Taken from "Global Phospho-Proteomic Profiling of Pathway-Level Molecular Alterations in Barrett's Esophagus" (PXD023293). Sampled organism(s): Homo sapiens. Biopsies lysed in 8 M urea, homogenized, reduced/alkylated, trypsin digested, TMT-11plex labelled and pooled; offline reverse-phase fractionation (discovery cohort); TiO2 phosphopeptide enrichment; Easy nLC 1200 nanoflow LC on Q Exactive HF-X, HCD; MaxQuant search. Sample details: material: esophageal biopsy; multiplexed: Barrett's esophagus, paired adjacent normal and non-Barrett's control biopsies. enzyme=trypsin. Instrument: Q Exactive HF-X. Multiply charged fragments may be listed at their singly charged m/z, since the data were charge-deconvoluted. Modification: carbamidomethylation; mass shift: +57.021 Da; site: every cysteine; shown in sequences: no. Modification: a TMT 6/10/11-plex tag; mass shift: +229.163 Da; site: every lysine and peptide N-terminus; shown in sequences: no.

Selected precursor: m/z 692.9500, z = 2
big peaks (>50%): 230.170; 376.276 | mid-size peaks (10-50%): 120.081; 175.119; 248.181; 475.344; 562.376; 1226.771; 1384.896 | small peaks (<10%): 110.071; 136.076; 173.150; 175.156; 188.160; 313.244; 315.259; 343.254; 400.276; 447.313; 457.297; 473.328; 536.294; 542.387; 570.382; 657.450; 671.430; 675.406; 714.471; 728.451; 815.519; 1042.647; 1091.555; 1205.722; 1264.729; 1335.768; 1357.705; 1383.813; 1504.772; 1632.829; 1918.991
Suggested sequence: IGGITGPIAK - high
Modifications: only the fixed ones
Calculated monoisotopic mass: 1383.8855 Da
Termini: one end was not made by the enzyme
Stretches of unproven order: P7-I8
Labelled peaks: tag ion (230.170), y(1) (376.276), parent (1384.896), a(1) (315.259), b(1) (343.254), b(3) (457.297), y(5) (714.471), y(2) (447.313), y(6) (815.519), y(9) (1042.647), b(4) (570.382), y(3)-H2O (542.387), y(4) (657.450), b(6) (728.451), b(5) (671.430), b(2) (400.276)